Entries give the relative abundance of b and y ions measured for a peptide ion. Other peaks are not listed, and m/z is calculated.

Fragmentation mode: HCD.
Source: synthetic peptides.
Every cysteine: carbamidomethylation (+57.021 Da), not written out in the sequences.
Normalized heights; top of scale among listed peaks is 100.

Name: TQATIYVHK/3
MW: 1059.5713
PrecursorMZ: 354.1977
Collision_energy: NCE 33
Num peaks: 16
142.589 1 y2^2
147.113 21 y1
192.124 1 y3^2
230.114 51 b2
273.655 4 y4^2
284.172 100 y2
301.151 23 b3
330.197 3 y5^2
380.721 2 y6^2
383.240 35 y3
402.198 9 b4
416.240 1 y7^2
515.282 1 b5
546.303 50 y4
659.388 12 y5
760.435 5 y6

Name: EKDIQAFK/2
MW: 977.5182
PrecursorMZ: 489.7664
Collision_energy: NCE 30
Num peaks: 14
147.113 36 y1
258.145 4 b2
294.181 31 y2
365.218 36 y3
373.172 6 b3
425.245 25 y7^2
486.256 2 b4
493.277 32 y4
606.361 25 y5
614.314 1 b5
685.352 3 b6
721.388 100 y6
832.420 3 b7
849.483 3 y7

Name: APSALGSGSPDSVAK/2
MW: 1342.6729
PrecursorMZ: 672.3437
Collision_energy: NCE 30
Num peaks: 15
147.113 45 y1
169.097 50 b2
256.129 33 b3
327.166 25 b4
404.250 10 y4
440.250 17 b5
497.272 14 b6
616.330 16 y6
636.825 26 y14^2
703.362 14 y7
760.384 33 y8
847.416 27 y9
904.437 100 y10
1017.521 38 y11
1175.590 25 y13

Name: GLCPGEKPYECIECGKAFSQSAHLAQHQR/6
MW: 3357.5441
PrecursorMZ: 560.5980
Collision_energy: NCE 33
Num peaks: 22
171.113 59 b2
175.119 58 y1
303.178 22 y2
331.143 48 b3
376.712 12 y6^2
440.236 34 y3
445.241 42 y7^2
480.760 8 y8^2
524.276 22 y9^2
568.295 28 y4
588.305 22 y10^2
609.301 41 y16^3
631.821 42 y11^2
639.332 100 y5
652.315 46 y17^3
690.010 15 y18^3
705.355 48 y12^2
740.874 63 y13^2
743.353 43 y19^3
752.416 55 y6
833.432 24 y15^2
873.073 18 y22^3

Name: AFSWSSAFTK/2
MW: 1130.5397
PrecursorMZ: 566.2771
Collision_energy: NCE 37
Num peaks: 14
147.113 24 y1
219.113 64 b2
248.160 44 y2
306.145 18 b3
395.229 44 y3
413.708 1 y7^2
466.266 16 y4
492.224 1 b4
553.298 32 y5
640.330 100 y6
666.288 3 b6
826.409 31 y7
913.441 67 y8
1060.510 1 y9

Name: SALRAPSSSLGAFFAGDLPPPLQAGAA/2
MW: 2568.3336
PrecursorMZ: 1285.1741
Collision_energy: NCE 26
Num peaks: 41
289.151 1 y4
417.209 4 y5
428.262 4 b4
499.299 5 b5
623.333 1 b13^2
627.346 4 y7
683.383 1 b7
696.867 1 b14^2
724.399 21 y8
770.416 1 b8
818.410 2 b17^2
821.452 100 y9
857.448 2 b9
874.952 2 b18^2
923.478 2 b19^2
934.536 5 y10
970.532 4 b10
972.005 3 b20^2
1020.531 1 b21^2
1027.553 2 b11
1077.073 1 b22^2
1098.590 4 b12
1106.584 2 y12
1141.102 4 b23^2
1149.598 1 y24^2
1176.621 5 b24^2
1177.621 8 y13
1205.132 2 b25^2
1206.140 2 y25^2
1240.650 4 b26^2
1241.658 4 y26^2
1245.659 4 b13
1324.690 1 y14
1392.727 4 b14
1463.764 4 b15
1471.758 1 y15
1520.786 1 b16
1599.817 1 y17
1635.812 12 b17
1748.897 34 b18
1845.949 4 b19